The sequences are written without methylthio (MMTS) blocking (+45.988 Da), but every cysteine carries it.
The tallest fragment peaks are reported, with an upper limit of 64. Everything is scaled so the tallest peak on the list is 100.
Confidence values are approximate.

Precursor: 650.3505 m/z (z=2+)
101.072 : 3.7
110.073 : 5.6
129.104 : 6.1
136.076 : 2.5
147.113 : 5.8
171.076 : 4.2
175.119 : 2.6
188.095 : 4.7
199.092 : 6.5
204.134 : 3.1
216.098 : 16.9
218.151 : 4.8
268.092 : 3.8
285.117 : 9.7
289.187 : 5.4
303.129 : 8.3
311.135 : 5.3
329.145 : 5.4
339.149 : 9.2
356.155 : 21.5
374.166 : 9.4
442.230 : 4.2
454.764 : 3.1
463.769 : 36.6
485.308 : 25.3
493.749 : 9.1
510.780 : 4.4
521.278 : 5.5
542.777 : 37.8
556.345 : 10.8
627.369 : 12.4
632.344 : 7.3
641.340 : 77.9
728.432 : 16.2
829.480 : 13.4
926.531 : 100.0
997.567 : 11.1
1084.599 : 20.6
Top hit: QSSAPTTAAPVAAK [99%]
Modifications: none; Chemical formula: C55H94N16O20; Theoretical neutral mass: 1298.6830 Da; Precursor error: +2.6 ppm; Backbone bonds with an ion: 10 of 13; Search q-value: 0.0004; From protein: 60S acidic ribosomal protein P0 (POCTA_138.1.T0740045, A0A8S1VRM6); Protein positions: 282-295; Precursor neutral mass: 1298.686 Da; Order not shown by the fragments: Q1-S2, T7-A8, P10-V11
Labelled peaks: 926.531 y10, 641.340 p-18^2+, 463.769 y10^2+, 485.308 y5, 356.155 b4-18, 1084.599 y12, 216.098 b2, 728.432 y8, 829.480 y9, 997.567 y11, 556.345 y6, 285.117 b3-18, 374.166 b4, 303.129 b3, 129.104 y1-18, 147.113 y1, 289.187 y3, 218.151 y2, 442.230 internal-PTTAA, 101.072 a1, 454.764 y10-18^2+

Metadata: Organism: Paramecium triaurelia. Conditions of this sample: strain: 51; material: whole cells; time: about 1.5 h before onset of autogamy; extract: anti-FLAG immunoprecipitation. Protein digestion was performed with trypsin. The peptides were measured on LTQ Orbitrap Elite.